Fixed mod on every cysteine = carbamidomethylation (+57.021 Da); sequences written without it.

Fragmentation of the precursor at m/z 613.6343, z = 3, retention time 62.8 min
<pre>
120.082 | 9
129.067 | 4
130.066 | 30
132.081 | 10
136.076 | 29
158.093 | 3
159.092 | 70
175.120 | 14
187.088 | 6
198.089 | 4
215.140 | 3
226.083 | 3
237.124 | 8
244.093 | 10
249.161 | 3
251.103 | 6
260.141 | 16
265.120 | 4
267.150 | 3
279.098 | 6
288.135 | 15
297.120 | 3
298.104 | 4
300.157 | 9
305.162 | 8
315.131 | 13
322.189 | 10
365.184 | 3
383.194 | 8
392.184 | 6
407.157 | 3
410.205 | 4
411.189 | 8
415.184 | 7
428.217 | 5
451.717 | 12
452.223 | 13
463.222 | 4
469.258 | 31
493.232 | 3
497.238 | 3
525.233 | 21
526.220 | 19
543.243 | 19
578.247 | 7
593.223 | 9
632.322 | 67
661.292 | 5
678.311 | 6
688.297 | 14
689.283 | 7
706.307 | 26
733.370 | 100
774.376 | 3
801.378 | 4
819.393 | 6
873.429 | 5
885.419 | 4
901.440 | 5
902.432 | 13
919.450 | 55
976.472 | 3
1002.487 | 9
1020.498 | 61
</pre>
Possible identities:
1. QDALDYITWTYFFR, near certain, 99%
Formula: C89H119N19O24
Precursor mass error: +7.4 ppm
Cleavages seen: 12 of 13
Protein: Activating signal cointegrator 1 complex subunit 3 (ASCC3, Q8N3C0)
Species: Homo sapiens
Neutral mass: 1837.881 Da
Ions assigned: 175.120 (y1) | 322.189 (y2) | 469.258 (y3) | 632.322 (y4) | 733.370 (y5) | 919.450 (y6) | 1020.498 (y7) | 244.093 (b2) | 315.131 (b3) | 428.217 (b4) | 543.243 (b5) | 706.307 (b6) | 819.393 (b7) | 158.093 (y1-17) | 305.162 (y2-17) | 901.440 (y6-18) | 451.717 (y6-17^2+) | 1002.487 (y7-18) | 226.083 (b2-18) | 297.120 (b3-18) | 298.104 (b3-17) | 410.205 (b4-18) | 411.189 (b4-17) | 525.233 (b5-18) | 526.220 (b5-17) | 688.297 (b6-18) | 689.283 (b6-17) | 801.378 (b7-18) | 902.432 (b8-18) | 678.311 (a6) | 215.140 (internal IT) | 237.124 (internal TY-28) | 251.103 (internal DY-28) | 260.141 (internal TW-28) | 265.120 (internal TY) | 279.098 (internal DY) | 288.135 (internal TW) | 300.157 (internal DAL) | 392.184 (internal LDY) | 415.184 (internal DALD) | 463.222 (internal ALDY) | 493.232 (internal DYIT) | 120.082 (Imm-F) | 136.076 (Imm-Y) | 159.092 (Imm-W) | 452.223 (y6-17^2+ isotope)

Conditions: Material from Homo sapiens was analysed. The digestion used trypsin. MS/MS fragmentation: HCD.